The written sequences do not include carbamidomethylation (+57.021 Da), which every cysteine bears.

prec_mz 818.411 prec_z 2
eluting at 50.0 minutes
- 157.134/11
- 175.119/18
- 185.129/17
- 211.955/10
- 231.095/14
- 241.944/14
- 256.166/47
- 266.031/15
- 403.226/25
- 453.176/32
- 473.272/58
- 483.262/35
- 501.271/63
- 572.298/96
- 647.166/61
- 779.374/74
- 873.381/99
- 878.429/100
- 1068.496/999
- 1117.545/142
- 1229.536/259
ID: ALAAQLFNAEDAM(+15.99)VR 90%
Calculated mass: 1634.8086 Da
Explained intensity: 50%
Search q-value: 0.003
Species: Chlamydomonas reinhardtii
Fragment annotation: 175.119 y1 | 1068.496 y9 | 185.129 b2 | 256.166 b3 | 157.134 a2

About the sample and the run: Species: Chlamydomonas reinhardtii. Sample conditions: material: cells, membrane-enriched pellet; treatment: UV-B; time: 16 h; medium: High Salt Medium. The proteins had been digested by trypsin. MS used: Q Exactive HF.